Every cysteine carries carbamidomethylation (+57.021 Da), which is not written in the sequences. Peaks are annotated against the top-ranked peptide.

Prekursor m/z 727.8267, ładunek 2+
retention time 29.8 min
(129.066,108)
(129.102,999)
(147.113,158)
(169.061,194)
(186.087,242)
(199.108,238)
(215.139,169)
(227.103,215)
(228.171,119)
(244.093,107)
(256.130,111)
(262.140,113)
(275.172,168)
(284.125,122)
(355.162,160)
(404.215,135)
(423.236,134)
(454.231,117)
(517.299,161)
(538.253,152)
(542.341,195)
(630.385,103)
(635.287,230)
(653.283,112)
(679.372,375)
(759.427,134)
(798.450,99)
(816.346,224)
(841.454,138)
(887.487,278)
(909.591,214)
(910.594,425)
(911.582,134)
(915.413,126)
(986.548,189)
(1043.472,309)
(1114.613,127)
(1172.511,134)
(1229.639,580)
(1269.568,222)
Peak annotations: 147.113: y1 +K | 262.140: y2 +D | 538.253: y4 +FE | 653.283: y5 +D | 816.346: y6 +Y | 915.413: y7 +V | 1043.472: y9 +GA | 1172.511: y10 +E | 1269.568: y11 +P | 635.287: y11++ | 186.087: b2 +GQ | 129.102: y1-H2O | 169.061: b2-NH3 | 284.125: int(PEG) | 355.162: int(QPE) | 454.231: int(PEGAV)
Leading candidate: GQPEGAVYDFEDK
Confidence: very strong, 99%
Alternative assignments: -
PTMs: none | Theoretical neutral mass: 1453.6361 Da | Precursor error: +1.9 ppm | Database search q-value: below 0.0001 | Measured neutral mass: 1453.639 Da

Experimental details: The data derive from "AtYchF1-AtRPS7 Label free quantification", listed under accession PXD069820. The origin of the sample is Arabidopsis thaliana. The sample: material: whole seedlings; time: 11 days old. The proteins underwent trypsin digestion. Spectra were recorded on Orbitrap Fusion Lumos using HCD fragmentation.